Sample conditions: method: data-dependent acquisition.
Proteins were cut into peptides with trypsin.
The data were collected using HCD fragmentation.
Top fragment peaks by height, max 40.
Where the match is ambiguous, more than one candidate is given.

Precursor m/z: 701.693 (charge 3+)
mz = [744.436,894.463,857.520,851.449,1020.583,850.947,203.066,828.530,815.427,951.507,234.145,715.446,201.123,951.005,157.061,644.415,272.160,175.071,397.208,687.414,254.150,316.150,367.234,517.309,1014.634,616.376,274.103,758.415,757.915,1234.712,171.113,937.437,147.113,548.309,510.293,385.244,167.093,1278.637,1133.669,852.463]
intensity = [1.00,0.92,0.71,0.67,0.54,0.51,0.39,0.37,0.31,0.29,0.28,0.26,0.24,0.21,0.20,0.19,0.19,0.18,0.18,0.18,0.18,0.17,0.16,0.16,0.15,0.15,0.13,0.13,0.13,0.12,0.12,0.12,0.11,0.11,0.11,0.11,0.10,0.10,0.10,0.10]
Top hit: SDLSADINEH[Carbamidomethyl]LIVELYSK - 0.40; else SDLSADINEHLIVE[Carbamidomethyl]LYSK - 0.15; else SDLSADINE[Carbamidomethyl]HLIVELYSK - 0.15
Too few site-determining ions to place the modification firmly.
Precursor neutral mass: 2102.057 Da
Identified fragments for the first candidate: y1 at 147.113; a2 at 175.071; b2 at 203.066; y2 at 234.145; int. LSA-H2O at 254.150; int. LSA at 272.160; int. SAD at 274.103; b3 at 316.150; y3 at 397.208; y4 at 510.293; y12(2+) at 757.915; y12(2+)+i at 758.415; y13(2+) at 815.427; y14(2+) at 850.947; y14(2+)+i at 851.449; y15(2+) at 894.463; y16(2+) at 951.005; y16(2+)+i at 951.507